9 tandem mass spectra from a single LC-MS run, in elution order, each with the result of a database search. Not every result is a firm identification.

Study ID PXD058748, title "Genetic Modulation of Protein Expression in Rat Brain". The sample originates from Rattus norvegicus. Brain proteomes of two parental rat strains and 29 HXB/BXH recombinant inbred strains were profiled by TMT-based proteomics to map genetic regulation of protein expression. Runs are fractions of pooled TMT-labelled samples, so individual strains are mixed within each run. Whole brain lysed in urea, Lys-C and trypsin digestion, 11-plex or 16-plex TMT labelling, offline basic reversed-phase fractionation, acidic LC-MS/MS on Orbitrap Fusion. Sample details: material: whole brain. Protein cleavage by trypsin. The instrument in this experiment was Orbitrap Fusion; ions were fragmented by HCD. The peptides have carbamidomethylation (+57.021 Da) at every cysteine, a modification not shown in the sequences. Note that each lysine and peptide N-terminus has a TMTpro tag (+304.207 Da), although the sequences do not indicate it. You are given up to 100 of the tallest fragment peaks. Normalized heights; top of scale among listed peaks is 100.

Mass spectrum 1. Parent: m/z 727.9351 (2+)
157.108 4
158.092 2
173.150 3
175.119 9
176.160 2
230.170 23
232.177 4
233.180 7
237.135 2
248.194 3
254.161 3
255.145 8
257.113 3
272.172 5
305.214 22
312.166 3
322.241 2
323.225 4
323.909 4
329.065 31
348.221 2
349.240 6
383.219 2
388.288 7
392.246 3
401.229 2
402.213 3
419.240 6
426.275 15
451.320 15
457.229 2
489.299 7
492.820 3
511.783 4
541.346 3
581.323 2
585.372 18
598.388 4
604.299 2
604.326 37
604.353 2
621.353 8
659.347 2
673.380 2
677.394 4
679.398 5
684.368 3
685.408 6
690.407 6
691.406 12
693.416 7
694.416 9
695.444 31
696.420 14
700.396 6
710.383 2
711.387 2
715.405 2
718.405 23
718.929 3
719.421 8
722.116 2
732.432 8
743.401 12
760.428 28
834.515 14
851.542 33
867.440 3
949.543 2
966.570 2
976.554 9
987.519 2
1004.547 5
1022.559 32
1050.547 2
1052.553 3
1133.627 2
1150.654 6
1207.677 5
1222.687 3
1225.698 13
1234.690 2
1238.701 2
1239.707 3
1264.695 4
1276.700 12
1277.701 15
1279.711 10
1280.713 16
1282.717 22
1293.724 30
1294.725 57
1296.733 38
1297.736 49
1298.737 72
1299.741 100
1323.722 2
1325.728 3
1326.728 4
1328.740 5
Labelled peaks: 451.320: y1, 598.388: y2, 695.444: y3, 851.542: y4, 426.275: y4(2+), 966.570: y5, 489.299: b2, 604.326: b3, 760.428: b4, 1004.547: b6, 834.515: y4-NH3, 949.543: y5-NH3, 743.401: b4-NH3, 987.519: b6-NH3, 732.432: a4, 976.554: a6, 718.929: p-H2O(2+), 719.421: p-NH3(2+), 401.229: int. RPF, 305.214: intact tag
Peptide: PSDRPFK
Chance of being right: 0.65
Other candidates: something else 0.35

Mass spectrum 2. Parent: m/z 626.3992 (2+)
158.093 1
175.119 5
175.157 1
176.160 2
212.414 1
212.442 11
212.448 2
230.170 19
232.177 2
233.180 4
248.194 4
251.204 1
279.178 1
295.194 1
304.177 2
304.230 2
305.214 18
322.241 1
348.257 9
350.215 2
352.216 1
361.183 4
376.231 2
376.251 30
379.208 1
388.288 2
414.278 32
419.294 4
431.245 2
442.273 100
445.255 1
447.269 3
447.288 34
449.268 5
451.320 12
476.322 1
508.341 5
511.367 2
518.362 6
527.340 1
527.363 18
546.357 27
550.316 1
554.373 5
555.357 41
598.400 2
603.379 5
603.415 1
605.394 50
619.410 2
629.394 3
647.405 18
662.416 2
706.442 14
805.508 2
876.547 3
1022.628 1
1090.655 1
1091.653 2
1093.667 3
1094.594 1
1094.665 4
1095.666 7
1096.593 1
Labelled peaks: 451.320: y1, 508.341: y2, 605.394: y3, 706.442: y4, 805.508: y5, 876.547: y6, 376.251: b1, 447.288: b2, 546.357: b3, 647.405: b4, 629.394: b4-H2O, 348.257: a1, 419.294: a2, 518.362: a3, 619.410: a4, 305.214: intact tag
Peptide: AAVTPGK
Chance of being right: 0.90

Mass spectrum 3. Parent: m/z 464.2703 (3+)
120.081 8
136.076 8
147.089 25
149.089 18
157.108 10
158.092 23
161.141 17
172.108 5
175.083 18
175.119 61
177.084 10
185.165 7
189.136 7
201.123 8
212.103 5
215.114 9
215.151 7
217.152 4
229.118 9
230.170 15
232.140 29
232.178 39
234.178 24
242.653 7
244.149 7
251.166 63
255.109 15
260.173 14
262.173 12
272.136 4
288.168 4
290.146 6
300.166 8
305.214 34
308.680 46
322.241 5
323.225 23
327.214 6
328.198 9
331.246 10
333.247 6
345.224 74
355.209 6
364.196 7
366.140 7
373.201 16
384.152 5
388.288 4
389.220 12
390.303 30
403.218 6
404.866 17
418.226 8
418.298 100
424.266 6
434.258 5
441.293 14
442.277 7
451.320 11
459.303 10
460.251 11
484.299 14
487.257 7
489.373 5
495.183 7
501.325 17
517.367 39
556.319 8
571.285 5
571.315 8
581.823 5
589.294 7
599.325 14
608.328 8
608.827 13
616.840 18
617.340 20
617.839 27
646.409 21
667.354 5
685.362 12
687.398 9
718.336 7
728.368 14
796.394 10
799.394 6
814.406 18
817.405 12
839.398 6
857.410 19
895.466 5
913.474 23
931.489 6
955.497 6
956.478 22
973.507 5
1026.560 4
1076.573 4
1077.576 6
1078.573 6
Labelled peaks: 175.119: y1, 232.140: y2, 345.224: y3, 501.325: y4, 251.166: y4(2+), 308.680: y5(2+), 373.201: y6(2+), 973.507: y8, 487.257: y8(2+), 418.298: b1, 517.367: b2, 646.409: b3, 157.108: y1-H2O, 158.092: y1-NH3, 215.114: y2-NH3, 327.214: y3-H2O, 328.198: y3-NH3, 484.299: y4-NH3, 242.653: y4-NH3(2+), 599.325: y5-NH3, 300.166: y5-NH3(2+), 728.368: y6-NH3, 364.196: y6-H2O(2+), 857.410: y7-NH3, 955.497: y8-H2O, 956.478: y8-NH3, 390.303: a1, 489.373: a2, 201.123: int. VE-CO, 229.118: int. VE, 272.136: int. DR, 305.214: intact tag
Peptide: LVEEDRIGR
Chance of being right: 0.99

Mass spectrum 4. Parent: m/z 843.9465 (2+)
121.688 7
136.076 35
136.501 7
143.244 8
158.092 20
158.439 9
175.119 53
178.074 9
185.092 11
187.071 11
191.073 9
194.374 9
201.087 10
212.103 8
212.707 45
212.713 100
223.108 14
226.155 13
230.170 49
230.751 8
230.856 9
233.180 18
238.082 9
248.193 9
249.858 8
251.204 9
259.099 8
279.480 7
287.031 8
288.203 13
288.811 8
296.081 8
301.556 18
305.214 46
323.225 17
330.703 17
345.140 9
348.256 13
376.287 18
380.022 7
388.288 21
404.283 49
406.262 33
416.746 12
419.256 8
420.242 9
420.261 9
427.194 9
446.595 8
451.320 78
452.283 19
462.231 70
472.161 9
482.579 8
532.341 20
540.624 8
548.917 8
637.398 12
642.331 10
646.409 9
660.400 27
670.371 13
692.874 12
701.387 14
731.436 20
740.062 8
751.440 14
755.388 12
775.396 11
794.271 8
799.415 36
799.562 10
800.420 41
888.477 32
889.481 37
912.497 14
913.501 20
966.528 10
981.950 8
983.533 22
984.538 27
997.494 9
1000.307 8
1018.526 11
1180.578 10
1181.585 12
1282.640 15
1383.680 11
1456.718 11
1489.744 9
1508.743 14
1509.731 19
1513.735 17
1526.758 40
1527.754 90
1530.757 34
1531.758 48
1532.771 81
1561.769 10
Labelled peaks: 175.119: y1, 462.231: y4, 775.396: y7, 888.477: y8, 1180.578: y10, 406.262: b1, 670.371: b3, 799.415: b4, 912.497: b5, 983.533: b6, 158.092: y1-NH3, 136.076: imm Y, 305.214: intact tag, 984.538: b6 13C, 1181.585: y10 13C
Peptide: TTYELALETGER
Chance of being right: 0.90

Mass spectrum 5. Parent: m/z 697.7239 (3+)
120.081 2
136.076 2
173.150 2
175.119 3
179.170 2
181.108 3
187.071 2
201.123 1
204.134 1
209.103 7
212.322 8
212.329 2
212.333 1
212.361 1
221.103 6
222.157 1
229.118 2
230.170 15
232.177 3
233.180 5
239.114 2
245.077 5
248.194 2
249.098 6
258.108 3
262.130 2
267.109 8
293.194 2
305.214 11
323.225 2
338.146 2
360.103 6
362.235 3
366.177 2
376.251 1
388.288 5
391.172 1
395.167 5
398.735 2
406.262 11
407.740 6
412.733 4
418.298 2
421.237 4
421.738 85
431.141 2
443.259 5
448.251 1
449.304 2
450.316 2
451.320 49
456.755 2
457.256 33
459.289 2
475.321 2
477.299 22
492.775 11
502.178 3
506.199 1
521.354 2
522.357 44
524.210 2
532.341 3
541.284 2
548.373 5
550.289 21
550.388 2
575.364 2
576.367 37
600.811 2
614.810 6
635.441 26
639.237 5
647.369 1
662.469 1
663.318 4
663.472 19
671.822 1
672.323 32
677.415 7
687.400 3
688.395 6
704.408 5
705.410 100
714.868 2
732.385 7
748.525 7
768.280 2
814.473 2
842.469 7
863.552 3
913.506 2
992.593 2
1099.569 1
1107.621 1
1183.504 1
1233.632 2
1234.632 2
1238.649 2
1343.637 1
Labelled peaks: 451.320: y1, 522.357: y2, 635.441: y3, 748.525: y4, 863.552: y5, 992.593: y6, 1107.621: y7, 406.262: b1, 477.299: b2, 576.367: b3, 705.410: b4, 842.469: b5, 421.738: b5(2+), 913.506: b6, 457.256: b6(2+), 492.775: b7(2+), 1099.569: b8, 550.289: b8(2+), 614.810: b9(2+), 1343.637: b10, 672.323: b10(2+), 459.289: b2-H2O, 687.400: b4-H2O, 412.733: b5-H2O(2+), 448.251: b6-H2O(2+), 541.284: b8-H2O(2+), 663.318: b10-H2O(2+), 449.304: a2, 548.373: a3, 677.415: a4, 814.473: a5, 181.108: int. HA-CO, 187.071: int. AD, 201.123: int. VE-CO, 209.103: int. HA, 229.118: int. VE, 239.114: int. EH-CO, 245.077: int. DE, 249.098: int. EH-H2O, 258.108: int. AAD, 267.109: int. EH, 338.146: int. EHA, 360.103: int. DED, 366.177: int. VEH, 395.167: int. HAAD, 431.141: int. ADED, 305.214: intact tag
Peptide: TAVEHAADEDILAK
Chance of being right: 0.99

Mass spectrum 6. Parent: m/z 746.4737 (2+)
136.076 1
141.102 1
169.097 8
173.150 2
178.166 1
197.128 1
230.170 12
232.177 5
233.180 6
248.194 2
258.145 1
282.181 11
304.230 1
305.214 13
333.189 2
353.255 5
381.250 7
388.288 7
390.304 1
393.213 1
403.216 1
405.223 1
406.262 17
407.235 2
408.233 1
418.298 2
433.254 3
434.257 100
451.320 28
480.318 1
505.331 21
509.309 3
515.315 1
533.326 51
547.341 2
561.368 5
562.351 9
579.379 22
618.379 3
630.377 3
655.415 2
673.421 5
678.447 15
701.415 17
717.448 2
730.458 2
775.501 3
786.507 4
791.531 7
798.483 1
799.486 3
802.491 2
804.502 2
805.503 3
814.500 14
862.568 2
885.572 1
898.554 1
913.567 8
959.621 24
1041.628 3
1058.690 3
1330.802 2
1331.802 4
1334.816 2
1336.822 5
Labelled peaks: 451.320: y1, 579.379: y2, 678.447: y3, 775.501: y4, 1058.690: y7, 434.257: b1, 618.379: b3, 717.448: b4, 814.500: b5, 913.567: b6, 1041.628: b7, 561.368: y2-H2O, 562.351: y2-NH3, 406.262: a1, 786.507: a5, 885.572: a6, 197.128: int. VP, 381.250: int. ALVP, 305.214: intact tag
Peptide: EALVPVQK
Chance of being right: 0.80
Other candidates: something else 0.20

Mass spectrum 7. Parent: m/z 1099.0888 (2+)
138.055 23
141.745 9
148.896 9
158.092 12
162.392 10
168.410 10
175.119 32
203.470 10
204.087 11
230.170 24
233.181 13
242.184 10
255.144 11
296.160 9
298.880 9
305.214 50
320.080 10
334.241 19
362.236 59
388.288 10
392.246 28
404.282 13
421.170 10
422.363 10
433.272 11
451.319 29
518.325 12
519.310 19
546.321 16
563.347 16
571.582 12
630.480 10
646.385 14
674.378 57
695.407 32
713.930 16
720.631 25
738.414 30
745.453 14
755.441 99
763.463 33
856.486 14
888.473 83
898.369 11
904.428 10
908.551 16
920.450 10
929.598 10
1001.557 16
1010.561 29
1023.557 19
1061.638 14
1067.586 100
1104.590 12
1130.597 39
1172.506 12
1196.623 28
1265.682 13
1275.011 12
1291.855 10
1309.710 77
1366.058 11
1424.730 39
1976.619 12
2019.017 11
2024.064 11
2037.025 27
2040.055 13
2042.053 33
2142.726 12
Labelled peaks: 175.119: y1, 755.441: y7, 856.486: y8, 1010.561: y10, 1067.586: y11, 1196.623: y12, 1309.710: y13, 1424.730: y14, 362.236: b1, 546.321: b3, 674.378: b4, 888.473: b6, 1001.557: b7, 1130.597: b8, 158.092: y1-NH3, 738.414: y7-NH3, 334.241: a1, 518.325: a3, 646.385: a4, 296.160: int. TPP, 305.214: intact tag
Peptide: GPSQVDLEGPGTPPTTLAR
Chance of being right: 0.98

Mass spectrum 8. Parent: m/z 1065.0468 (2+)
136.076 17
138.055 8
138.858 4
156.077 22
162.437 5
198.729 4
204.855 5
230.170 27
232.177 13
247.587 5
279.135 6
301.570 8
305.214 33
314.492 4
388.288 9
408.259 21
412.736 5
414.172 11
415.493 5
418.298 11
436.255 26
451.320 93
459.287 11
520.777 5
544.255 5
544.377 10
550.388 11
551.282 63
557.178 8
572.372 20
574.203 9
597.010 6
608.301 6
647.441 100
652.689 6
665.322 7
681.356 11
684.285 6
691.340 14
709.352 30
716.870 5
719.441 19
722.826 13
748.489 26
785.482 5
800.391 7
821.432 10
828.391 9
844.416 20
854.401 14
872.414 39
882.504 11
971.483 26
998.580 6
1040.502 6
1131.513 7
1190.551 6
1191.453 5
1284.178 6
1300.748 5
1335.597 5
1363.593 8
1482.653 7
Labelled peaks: 451.320: y1, 550.388: y2, 647.441: y3, 748.489: y4, 998.580: y6, 436.255: b1, 551.282: b2, 608.301: b3, 709.352: b4, 872.414: b5, 971.483: b6, 1131.513: b7, 1482.653: b10, 691.340: b4-H2O, 854.401: b5-H2O, 1363.593: b9-H2O, 408.259: a1, 681.356: a4, 844.416: a5, 136.076: imm Y, 305.214: intact tag
Peptide: MDGTYVCSYTPVK
Chance of being right: 0.99

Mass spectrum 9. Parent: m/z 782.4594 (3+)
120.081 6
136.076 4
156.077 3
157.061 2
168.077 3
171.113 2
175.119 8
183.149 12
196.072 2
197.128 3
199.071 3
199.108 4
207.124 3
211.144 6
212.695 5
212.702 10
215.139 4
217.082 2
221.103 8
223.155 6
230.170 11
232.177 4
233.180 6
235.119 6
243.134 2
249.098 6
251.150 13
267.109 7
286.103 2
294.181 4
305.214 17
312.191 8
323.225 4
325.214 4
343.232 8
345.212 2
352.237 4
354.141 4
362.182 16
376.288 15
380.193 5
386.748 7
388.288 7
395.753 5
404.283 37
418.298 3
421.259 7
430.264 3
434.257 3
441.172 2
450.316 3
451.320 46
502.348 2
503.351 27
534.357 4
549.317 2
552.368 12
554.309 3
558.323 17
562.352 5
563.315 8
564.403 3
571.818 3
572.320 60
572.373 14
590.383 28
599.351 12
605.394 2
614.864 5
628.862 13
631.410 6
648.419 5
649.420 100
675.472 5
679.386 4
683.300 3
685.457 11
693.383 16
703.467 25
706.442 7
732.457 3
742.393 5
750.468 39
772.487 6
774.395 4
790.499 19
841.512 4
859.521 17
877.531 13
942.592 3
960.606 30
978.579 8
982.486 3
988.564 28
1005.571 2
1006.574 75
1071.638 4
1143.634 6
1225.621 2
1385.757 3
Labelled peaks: 451.320: y1, 552.368: y2, 649.420: y3, 325.214: y3(2+), 750.468: y4, 960.606: y6, 404.283: b1, 503.351: b2, 590.383: b3, 703.467: b4, 790.499: b5, 877.531: b6, 1006.574: b7, 1143.634: b8, 572.320: b8(2+), 628.862: b9(2+), 1385.757: b10, 693.383: b10(2+), 534.357: y2-H2O, 631.410: y3-H2O, 732.457: y4-H2O, 942.592: y6-H2O, 1071.638: y7-H2O, 572.373: b3-H2O, 685.457: b4-H2O, 772.487: b5-H2O, 859.521: b6-H2O, 988.564: b7-H2O, 563.315: b8-H2O(2+), 376.288: a1, 675.472: a4, 978.579: a7, 171.113: int. TP-CO, 183.149: int. PI-CO, 197.128: int. IT-H2O, 199.071: int. SE-H2O, 199.108: int. TP, 211.144: int. PI, 215.139: int. IT, 217.082: int. SE, 223.155: int. HL-CO, 243.134: int. LE, 249.098: int. EH-H2O, 251.150: int. HL, 267.109: int. EH, 294.181: int. PIT-H2O, 312.191: int. PIT, 354.141: int. SEH, 362.182: int. EHL-H2O, 380.193: int. EHL, 441.172: int. SSEH, 305.214: intact tag
Peptide: VVSISSEHLEPITPTK
Chance of being right: 0.99